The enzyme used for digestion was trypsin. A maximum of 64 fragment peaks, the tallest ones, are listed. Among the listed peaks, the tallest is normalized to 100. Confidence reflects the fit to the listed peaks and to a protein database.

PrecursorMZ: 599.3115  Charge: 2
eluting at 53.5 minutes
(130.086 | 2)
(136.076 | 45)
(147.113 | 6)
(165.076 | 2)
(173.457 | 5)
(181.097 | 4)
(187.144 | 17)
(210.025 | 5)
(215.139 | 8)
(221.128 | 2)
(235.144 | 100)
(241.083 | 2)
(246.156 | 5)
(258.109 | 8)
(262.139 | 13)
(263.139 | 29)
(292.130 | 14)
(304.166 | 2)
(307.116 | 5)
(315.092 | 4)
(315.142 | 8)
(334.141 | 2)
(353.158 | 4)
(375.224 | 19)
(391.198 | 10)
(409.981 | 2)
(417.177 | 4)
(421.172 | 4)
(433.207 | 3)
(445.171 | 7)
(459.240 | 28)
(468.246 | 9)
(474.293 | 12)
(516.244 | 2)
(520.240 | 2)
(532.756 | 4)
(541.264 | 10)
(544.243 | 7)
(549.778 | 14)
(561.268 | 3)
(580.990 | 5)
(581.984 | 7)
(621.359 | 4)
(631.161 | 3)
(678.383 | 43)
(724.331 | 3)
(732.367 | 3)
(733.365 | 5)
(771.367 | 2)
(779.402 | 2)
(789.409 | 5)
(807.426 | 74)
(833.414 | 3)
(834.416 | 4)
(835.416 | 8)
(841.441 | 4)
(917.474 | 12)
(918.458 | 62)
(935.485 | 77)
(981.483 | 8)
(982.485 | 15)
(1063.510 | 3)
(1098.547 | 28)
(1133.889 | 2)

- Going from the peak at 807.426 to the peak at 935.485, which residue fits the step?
  The spacing of 128.059 matches glutamine (Q), whose residue mass is 128.059.

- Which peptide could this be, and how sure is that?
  {"VYQEGFVLDK": "99%"}

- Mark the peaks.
  130.09 = y1-17 | 136.08 = imm(Y) | 147.11 = y1 | 235.14 = a2 | 258.11 = QE internal | 262.14 = y2 | 263.14 = b2 | 292.13 = YQ internal | 304.17 = GFV internal | 334.14 = EGF internal | 375.22 = y3 | 391.20 = b3 | 421.17 = YQE internal | 433.21 = EGFV internal | 459.24 = y8-18(2+) | 468.25 = y8(2+) | 474.29 = y4 | 520.24 = b4 | 541.26 = y9-17(2+) | 549.78 = y9(2+) | 621.36 = y5 | 678.38 = y6 | 724.33 = b6 | 789.41 = y7-18 | 807.43 = y7 | 917.47 = y8-18 | 935.49 = y8 | 1098.55 = y9

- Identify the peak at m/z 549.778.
  Peak m/z 549.778 -> y9(2+): the last 9 residues (YQEGFVLDK), charge 2+.

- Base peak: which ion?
  m/z 235.144 is labelled a2, which refers to the first 2 residues (VY), charge 1+, minus CO.